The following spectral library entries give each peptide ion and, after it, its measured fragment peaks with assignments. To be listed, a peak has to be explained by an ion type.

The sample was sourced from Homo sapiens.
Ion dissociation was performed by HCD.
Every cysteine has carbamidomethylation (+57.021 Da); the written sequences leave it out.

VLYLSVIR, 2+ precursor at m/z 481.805
m=136.076 i=30 Imm-Y
m=158.092 i=2 y1-NH3
m=175.119 i=15 y1
m=185.165 i=69 a2
m=187.107 i=2 SV internal
m=213.160 i=28 b2
m=249.159 i=19 LY-CO internal
m=271.176 i=7 y2-NH3
m=277.154 i=8 LY internal
m=282.181 i=3 LSV-H2O internal
m=288.202 i=3 y2
m=300.191 i=2 LSV internal
m=346.176 i=4 YLS-H2O internal
m=364.185 i=2 YLS internal
m=370.245 i=1 y3-NH3
m=376.223 i=5 b3
m=387.271 i=5 y3
m=457.277 i=3 y4-NH3
m=463.252 i=1 YLSV internal
m=474.303 i=50 y4
m=569.377 i=3 y5-H2O
m=587.387 i=40 y5
m=732.440 i=3 y6-H2O
m=733.431 i=4 y6-NH3
m=750.450 i=100 y6
m=863.535 i=8 y7
Match confidence: secure, 99%

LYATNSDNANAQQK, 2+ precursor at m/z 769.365
m=129.102 i=11 y1-H2O
m=130.086 i=9 y1-NH3
m=136.076 i=64 Imm-Y
m=147.113 i=10 y1
m=173.092 i=6 AT internal
m=207.113 i=8 YA-CO internal
m=235.108 i=8 YA internal
m=249.160 i=100 a2
m=257.161 i=10 y2-H2O
m=258.145 i=14 y2-NH3
m=275.172 i=5 y2
m=277.155 i=57 b2
m=348.191 i=14 b3
m=385.220 i=9 y3-H2O
m=386.204 i=14 y3-NH3
m=403.229 i=10 y3
m=457.242 i=4 y4-NH3
m=474.266 i=19 y4
m=571.282 i=9 y5-NH3
m=588.308 i=24 y5
m=642.314 i=7 y6-NH3
m=659.347 i=16 y6
m=773.386 i=11 y7
m=888.411 i=11 y8
m=975.448 i=16 y9
m=1072.459 i=9 y10-NH3
m=1089.490 i=17 y10
m=1190.537 i=21 y11
m=1261.578 i=15 y12
Match confidence: secure, 99%

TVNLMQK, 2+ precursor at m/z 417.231
m=129.102 i=10 y1-H2O
m=130.087 i=3 y1-NH3
m=147.113 i=4 y1
m=173.129 i=100 a2
m=183.113 i=2 b2-H2O
m=200.139 i=4 NL-CO internal
m=201.124 i=24 b2
m=228.134 i=5 NL internal
m=257.161 i=4 y2-H2O
m=258.145 i=7 y2-NH3
m=260.107 i=4 MQ internal
m=275.172 i=8 y2
m=315.167 i=4 b3
m=359.175 i=4 NLM internal
m=406.212 i=11 y3
m=428.251 i=1 b4
m=487.233 i=2 NLMQ internal
m=519.294 i=7 y4
m=616.313 i=11 y5-NH3
m=633.339 i=76 y5
m=732.403 i=3 y6
Match confidence: secure, 99%

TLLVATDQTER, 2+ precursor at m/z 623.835
m=175.119 i=9 y1
m=185.165 i=21 LV-CO internal
m=187.144 i=69 a2
m=199.182 i=1 LL-CO internal
m=213.160 i=9 LV internal
m=215.139 i=73 b2
m=227.175 i=2 LL internal
m=328.223 i=37 b3
m=399.297 i=2 a4
m=401.686 i=2 y7-H2O++
m=405.210 i=2 y3
m=427.289 i=4 b4
m=515.260 i=1 y4-H2O
m=516.246 i=2 y4-NH3
m=533.267 i=16 y4
m=648.296 i=11 y5
m=749.343 i=36 y6
m=802.371 i=6 y7-H2O
m=820.380 i=100 y7
m=901.439 i=2 y8-H2O
m=919.448 i=60 y8
m=1032.531 i=41 y9
Match confidence: secure, 99%